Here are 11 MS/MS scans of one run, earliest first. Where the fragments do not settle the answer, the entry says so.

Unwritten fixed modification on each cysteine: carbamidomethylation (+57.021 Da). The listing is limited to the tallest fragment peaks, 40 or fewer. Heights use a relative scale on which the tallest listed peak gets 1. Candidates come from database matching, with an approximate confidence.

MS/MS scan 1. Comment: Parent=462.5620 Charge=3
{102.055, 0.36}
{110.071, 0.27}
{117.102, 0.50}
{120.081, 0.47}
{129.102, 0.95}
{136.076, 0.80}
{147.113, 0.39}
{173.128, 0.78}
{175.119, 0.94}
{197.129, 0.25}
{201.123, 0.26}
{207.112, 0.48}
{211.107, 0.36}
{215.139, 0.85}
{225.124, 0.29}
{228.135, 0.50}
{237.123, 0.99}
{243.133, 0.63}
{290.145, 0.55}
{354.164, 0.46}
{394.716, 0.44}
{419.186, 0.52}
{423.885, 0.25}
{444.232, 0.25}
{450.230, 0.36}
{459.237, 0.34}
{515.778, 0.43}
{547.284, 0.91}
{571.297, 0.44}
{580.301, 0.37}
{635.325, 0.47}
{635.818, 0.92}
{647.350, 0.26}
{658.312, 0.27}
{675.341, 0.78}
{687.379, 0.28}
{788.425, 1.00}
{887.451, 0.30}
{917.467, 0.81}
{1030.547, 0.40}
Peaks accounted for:
175.119	y(1)
687.379	y(6)
887.451	y(8)
444.232	y(8)²⁺
237.123	a(2)
102.055	immonium E
120.081	immonium F
136.076	immonium Y
Rank 1: TYSFAEE(+14.02)GSKPR - outside chance / TYSFAEEGSK(+14.02)PR - outside chance
Positional isomers that this scan does not fully resolve.
Precursor neutral mass: 1384.664 Da

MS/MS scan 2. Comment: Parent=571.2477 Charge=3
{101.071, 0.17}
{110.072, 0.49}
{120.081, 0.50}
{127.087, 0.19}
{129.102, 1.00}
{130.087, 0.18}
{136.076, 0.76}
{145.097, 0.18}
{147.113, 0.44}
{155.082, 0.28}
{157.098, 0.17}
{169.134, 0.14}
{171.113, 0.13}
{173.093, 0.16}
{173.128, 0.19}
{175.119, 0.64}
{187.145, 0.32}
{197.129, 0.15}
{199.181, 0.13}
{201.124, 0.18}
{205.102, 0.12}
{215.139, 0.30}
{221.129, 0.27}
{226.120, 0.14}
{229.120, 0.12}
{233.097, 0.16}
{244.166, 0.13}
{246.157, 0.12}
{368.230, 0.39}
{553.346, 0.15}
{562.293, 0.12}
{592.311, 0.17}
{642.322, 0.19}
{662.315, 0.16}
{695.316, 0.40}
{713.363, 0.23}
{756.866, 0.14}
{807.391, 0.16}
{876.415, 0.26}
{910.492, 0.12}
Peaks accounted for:
175.119	y(1)
246.157	y(2)
642.322	y(5)
713.363	y(6)
876.415	y(7)
173.093	b(2)
155.082	b(2)-H2O
145.097	a(2)
110.072	immonium H
136.076	immonium Y
Rank 1: ATIDDDGM(+15.99)YACHVAR picked at isotope +1 - probable
Modifications: oxidation on M8
Explained intensity: 32%
Precursor neutral mass: 1710.721 Da (M+1 peak)

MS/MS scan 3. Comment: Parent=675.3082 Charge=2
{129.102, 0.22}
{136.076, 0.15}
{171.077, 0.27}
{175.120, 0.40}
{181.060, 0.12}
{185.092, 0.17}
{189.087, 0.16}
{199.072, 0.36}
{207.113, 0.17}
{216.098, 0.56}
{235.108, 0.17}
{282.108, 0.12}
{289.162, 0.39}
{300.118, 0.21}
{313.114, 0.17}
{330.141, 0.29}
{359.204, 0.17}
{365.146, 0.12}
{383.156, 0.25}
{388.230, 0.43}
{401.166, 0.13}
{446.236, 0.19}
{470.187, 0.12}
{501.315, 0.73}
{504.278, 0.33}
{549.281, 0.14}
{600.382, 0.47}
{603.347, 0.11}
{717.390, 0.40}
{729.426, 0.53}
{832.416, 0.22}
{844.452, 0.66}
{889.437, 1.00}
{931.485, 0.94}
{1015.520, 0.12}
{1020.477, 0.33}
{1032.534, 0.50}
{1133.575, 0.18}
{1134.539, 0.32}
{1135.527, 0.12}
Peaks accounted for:
175.120	y(1)
504.278	y(4)
603.347	y(5)
717.390	y(6)
832.416	y(7)
889.437	y(8)
1020.477	y(9)
216.098	b(2)
330.141	b(3)
199.072	b(2)-NH3
313.114	b(3)-NH3
Rank 1: TNNMGN(+0.98)NVSLER - secure
Modifications: deamidation on N6
Precursor mass error: -1.7 ppm
Explained intensity: 34%
Precursor neutral mass: 1348.602 Da

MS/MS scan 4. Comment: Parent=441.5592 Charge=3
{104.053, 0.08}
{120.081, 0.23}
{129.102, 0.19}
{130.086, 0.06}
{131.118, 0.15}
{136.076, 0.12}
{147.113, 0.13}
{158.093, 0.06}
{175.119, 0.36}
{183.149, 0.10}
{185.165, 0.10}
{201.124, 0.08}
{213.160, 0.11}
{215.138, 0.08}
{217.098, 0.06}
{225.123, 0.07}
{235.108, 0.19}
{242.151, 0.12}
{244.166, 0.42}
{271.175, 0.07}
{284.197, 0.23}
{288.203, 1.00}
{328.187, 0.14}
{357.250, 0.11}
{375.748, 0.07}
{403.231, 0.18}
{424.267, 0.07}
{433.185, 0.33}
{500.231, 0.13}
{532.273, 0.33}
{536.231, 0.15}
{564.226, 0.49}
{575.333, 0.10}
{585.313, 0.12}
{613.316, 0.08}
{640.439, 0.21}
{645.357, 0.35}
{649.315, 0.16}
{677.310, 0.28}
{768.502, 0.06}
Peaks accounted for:
175.119	y(1)
288.203	y(2)
403.231	y(3)
532.273	y(4)
645.357	y(5)
433.185	b(3)
217.098	b(3)²⁺
564.226	b(4)
677.310	b(5)
158.093	y(1)-NH3
271.175	y(2)-NH3
500.231	b(4)-CH4SO
613.316	b(5)-CH4SO
536.231	a(4)
649.315	a(5)
104.053	immonium M
Rank 1: M(+15.99)REMILEDLR picked at isotope +1 - secure
Modifications: oxidation on M1
Explained intensity: 56%
Precursor neutral mass: 1321.656 Da (M+1 peak)

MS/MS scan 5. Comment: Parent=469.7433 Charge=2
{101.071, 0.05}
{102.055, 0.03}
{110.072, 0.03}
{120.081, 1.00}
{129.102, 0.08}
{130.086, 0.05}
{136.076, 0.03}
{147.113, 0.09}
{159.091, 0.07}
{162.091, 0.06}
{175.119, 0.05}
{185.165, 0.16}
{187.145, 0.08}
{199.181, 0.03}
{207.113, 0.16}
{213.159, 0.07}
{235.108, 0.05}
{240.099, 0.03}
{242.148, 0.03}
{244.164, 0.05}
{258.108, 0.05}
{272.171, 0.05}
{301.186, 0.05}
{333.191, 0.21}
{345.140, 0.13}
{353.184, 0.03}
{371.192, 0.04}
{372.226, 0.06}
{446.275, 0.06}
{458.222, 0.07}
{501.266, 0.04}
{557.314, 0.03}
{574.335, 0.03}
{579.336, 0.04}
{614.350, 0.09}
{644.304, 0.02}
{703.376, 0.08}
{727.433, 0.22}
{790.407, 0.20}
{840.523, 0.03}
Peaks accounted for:
147.113	y(1)
333.191	y(2)
446.275	y(3)
574.335	y(4)
703.376	y(5)
790.407	y(6)
235.108	b(2)
129.102	y(1)-H2O
130.086	y(1)-NH3
207.113	a(2)
240.099	internal-EQ-H2O
242.148	internal-QL
258.108	internal-EQ
345.140	internal-SEQ
353.184	internal-EQL-H2O
371.192	internal-EQL
458.222	internal-SEQL
101.071	immonium Q
102.055	immonium E
120.081	immonium F
159.091	immonium W
Rank 1: FSEQLWK picked at isotope +1 - secure
Modifications: none
Explained intensity: 68%
Precursor neutral mass: 937.472 Da (M+1 peak)

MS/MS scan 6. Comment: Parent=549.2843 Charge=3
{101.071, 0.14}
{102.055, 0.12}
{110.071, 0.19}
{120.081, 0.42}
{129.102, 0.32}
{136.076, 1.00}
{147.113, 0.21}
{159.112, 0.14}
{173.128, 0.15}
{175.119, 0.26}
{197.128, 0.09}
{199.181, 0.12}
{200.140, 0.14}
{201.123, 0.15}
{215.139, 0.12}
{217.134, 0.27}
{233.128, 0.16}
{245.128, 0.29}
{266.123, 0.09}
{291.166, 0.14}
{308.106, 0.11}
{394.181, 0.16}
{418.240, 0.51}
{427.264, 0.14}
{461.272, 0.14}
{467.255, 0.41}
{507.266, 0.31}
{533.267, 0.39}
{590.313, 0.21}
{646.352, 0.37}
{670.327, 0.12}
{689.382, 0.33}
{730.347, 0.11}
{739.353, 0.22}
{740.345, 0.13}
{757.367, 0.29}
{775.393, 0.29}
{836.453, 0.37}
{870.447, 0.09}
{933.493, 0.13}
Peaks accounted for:
175.119	y(1)
418.240	y(4)
533.267	y(5)
646.352	y(6)
775.393	y(7)
266.123	b(2)
394.181	b(4)
507.266	b(5)
670.327	b(6)
757.367	b(7)
870.447	b(8)
739.353	b(7)-H2O
173.128	internal-SL-CO
201.123	internal-SL
101.071	immonium Q
102.055	immonium E
110.071	immonium H
136.076	immonium Y
Rank 1: HQGALYSLELDGSVR picked at isotope +1 - secure
Modifications: none
Explained intensity: 52%
Precursor neutral mass: 1644.831 Da (M+1 peak)

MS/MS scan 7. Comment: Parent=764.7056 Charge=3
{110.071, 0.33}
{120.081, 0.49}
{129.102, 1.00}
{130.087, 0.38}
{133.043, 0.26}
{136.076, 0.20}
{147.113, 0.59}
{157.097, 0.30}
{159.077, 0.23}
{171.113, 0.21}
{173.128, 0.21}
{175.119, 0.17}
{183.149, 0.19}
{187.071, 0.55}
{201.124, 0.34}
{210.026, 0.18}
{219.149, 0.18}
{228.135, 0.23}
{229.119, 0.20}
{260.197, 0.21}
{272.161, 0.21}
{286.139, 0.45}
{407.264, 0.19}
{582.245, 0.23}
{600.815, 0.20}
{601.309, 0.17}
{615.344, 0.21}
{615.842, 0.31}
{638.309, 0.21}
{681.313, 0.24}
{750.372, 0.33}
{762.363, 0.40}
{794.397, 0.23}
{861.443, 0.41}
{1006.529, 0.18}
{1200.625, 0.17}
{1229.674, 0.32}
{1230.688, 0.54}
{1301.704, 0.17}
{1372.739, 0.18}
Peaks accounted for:
147.113	y(1)
260.197	y(2)
407.264	y(3)
157.097	b(1)
228.135	b(2)
582.245	b(5)
681.313	b(6)
794.397	b(7)
130.087	y(1)-NH3
129.102	a(1)
272.161	internal-IGT
110.071	immonium H
120.081	immonium F
133.043	immonium C(cam)
Rank 1: (+43.01)-LAGCHVIGTCSSDEKVQFLK - uncertain
Precursor neutral mass: 2291.095 Da

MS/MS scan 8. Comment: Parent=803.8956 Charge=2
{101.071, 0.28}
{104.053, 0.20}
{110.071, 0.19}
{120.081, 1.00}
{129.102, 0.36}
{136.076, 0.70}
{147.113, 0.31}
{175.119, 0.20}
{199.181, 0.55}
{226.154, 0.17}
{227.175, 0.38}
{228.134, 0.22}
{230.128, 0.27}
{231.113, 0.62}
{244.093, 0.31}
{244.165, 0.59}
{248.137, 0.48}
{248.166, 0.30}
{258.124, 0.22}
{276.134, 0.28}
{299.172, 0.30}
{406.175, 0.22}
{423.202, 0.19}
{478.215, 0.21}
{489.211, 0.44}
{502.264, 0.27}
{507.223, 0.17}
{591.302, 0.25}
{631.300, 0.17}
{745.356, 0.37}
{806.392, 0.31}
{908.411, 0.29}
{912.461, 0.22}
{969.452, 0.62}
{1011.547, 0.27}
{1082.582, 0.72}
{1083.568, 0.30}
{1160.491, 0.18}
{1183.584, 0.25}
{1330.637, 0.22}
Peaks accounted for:
147.113	y(1)
478.215	y(4)
591.302	y(5)
806.392	y(7)
969.452	y(8)
1183.584	y(10)
276.134	b(2)
423.202	b(3)
129.102	y(1)-H2O
258.124	b(2)-H2O
406.175	b(3)-NH3
507.223	b(4)-NH3
101.071	a(1)
248.137	a(2)
120.081	immonium F
136.076	immonium Y
Rank 1: QFFTLYNTLDDTK picked at isotope +1 - secure
Modifications: none
Explained intensity: 43%
Precursor neutral mass: 1605.777 Da (M+1 peak)

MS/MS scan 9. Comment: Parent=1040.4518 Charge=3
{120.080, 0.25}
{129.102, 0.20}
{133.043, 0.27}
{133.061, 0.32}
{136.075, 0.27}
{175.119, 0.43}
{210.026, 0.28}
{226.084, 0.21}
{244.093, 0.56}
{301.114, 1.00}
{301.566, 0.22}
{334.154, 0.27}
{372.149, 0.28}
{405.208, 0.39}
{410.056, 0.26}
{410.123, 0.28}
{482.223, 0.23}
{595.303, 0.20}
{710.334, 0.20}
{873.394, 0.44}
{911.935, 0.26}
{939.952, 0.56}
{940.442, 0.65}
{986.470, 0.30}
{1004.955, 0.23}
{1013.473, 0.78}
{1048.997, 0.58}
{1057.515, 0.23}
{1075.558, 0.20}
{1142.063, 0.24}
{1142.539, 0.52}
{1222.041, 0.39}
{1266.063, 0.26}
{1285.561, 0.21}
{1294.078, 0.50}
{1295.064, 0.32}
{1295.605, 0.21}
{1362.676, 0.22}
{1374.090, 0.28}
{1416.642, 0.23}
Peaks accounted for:
405.208	y(4)
1075.558	y(9)
1362.676	y(12)
939.952	y(17)²⁺
1013.473	y(18)²⁺
1048.997	y(19)²⁺
1222.041	y(21)²⁺
1294.078	y(23)²⁺
1374.090	y(24)²⁺
244.093	b(2)
301.114	b(3)
372.149	b(4)
129.102	y(1)-H2O
1004.955	y(18)-NH3²⁺
1285.561	y(23)-NH3²⁺
226.084	b(2)-H2O
120.080	immonium F
133.043	immonium C(cam)
Rank 1: DQGACGSCWAFGCVEAATDRICIQSNGK picked at isotope +1 - probable
Modifications: only the fixed ones
Explained intensity: 52%
Precursor neutral mass: 3118.334 Da (M+1 peak)

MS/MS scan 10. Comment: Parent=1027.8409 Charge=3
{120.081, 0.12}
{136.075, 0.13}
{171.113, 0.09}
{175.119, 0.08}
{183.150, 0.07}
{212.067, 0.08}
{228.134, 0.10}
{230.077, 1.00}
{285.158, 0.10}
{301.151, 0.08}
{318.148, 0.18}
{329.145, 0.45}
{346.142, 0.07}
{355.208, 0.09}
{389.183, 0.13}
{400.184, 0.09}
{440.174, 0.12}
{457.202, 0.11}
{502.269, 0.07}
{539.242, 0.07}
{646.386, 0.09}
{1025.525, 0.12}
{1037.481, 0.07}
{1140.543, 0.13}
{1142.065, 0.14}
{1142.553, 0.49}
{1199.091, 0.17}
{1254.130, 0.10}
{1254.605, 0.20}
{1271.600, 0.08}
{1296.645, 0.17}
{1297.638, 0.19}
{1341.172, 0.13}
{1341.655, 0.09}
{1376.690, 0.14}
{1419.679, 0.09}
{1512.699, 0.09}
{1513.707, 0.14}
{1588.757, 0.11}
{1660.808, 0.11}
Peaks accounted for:
175.119	y(1)
646.386	y(6)
1025.525	y(9)
1140.543	y(10)
1296.645	y(12)
1512.699	y(14)
1142.065	y(20)²⁺
230.077	b(2)
329.145	b(3)
400.184	b(4)
457.202	b(5)
212.067	b(2)-H2O
440.174	b(5)-NH3
539.242	b(6)-NH3
301.151	a(3)
171.113	internal-VA
228.134	internal-VQ
285.158	internal-NVA
120.081	immonium F
136.075	immonium Y
1297.638	y(12) iso1
1513.707	y(14) iso1
Rank 1: DNVAGVQLPIFEHFTDGVDSYELTGLSR picked at isotope +2 - favoured / DNVAGVQ(+0.98)LPIFEHFTDGVDSYELTGLSR picked at isotope +1 - outside chance
The extra dalton could be deamidation or an isotope peak.
Precursor neutral mass: 3080.501 Da (M+2 peak)

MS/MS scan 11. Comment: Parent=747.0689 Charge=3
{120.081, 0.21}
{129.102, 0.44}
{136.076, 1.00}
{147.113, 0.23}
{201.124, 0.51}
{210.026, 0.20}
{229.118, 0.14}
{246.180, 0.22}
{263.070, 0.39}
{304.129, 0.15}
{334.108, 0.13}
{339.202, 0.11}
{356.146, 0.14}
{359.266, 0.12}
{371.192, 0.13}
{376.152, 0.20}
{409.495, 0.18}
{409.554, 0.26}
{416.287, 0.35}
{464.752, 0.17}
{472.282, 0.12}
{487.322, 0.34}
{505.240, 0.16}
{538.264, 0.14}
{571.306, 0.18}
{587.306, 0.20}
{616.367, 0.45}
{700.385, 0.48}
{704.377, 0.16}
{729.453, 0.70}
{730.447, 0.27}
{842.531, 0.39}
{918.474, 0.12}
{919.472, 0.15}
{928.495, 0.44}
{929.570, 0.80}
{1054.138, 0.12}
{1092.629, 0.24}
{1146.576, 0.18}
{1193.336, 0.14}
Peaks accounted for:
147.113	y(1)
246.180	y(2)
359.266	y(3)
416.287	y(4)
487.322	y(5)
616.367	y(6)
729.453	y(7)
842.531	y(8)
929.570	y(9)
1092.629	y(10)
229.118	b(2)
587.306	b(5)
700.385	b(6)
928.495	b(8)
464.752	b(8)²⁺
538.264	b(9)²⁺
1146.576	b(10)
129.102	y(1)-H2O
339.202	b(3)-H2O
201.124	a(2)
263.070	internal-DM(+15.99)
334.108	internal-DM(+15.99)A
371.192	internal-IEAG
376.152	internal-LDM(+15.99)
136.076	immonium Y
Rank 1: DLKETILDM(+15.99)AYSLIEAGIVK picked at isotope +1 - secure
Modifications: oxidation on M9
Explained intensity: 77%
Precursor neutral mass: 2238.185 Da (M+1 peak)

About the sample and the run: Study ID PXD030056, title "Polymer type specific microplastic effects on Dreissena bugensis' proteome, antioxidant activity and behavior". This one is from Dreissena rostriformis bugensis. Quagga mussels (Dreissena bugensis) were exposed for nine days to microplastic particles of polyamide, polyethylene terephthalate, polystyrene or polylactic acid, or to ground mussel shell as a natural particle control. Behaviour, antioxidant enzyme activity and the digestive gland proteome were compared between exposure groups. The sample: material: digestive gland. The proteins had been digested by trypsin. The spectra were recorded on Q Exactive HF-X.